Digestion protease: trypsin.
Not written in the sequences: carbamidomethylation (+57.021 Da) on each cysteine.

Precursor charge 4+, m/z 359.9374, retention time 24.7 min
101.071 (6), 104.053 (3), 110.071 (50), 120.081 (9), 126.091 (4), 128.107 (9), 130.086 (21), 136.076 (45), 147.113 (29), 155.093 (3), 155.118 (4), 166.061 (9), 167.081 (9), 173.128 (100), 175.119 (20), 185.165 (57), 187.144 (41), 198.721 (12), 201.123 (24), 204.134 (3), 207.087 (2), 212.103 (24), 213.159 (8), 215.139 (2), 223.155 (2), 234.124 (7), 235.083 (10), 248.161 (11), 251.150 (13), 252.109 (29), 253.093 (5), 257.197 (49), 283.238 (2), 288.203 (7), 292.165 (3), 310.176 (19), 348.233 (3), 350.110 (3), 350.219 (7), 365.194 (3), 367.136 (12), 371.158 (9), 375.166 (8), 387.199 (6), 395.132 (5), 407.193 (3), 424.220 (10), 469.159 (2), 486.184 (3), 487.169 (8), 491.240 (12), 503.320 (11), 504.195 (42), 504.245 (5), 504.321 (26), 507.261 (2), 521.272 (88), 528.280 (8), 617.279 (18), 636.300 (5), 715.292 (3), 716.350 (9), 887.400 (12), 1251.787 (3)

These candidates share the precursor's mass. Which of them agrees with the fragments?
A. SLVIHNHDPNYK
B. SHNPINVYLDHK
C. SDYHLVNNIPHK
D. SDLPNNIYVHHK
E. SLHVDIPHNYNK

A

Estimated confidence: near certain
Interpreted peaks:
mz,ion
110.071,imm H
130.086,y1-NH3+
136.076,imm Y
147.113,y1+
173.128,a2+
185.165,internal-LV-CO
201.123,b2+
212.103,internal-PN
213.159,internal-LV
223.155,internal-IH-CO
251.150,internal-IH
252.109,internal-HN
253.093,internal-HD
292.165,y2-H2O+
310.176,y2+
350.219,internal-VIH
365.194,internal-IHN
367.136,internal-NHD
375.166,internal-PNY
407.193,y3-NH3+
424.220,y3+
504.195,internal-HNHD
504.245,y4-NH3+
507.261,b9++
521.272,y4+
636.300,y5+
887.400,y7+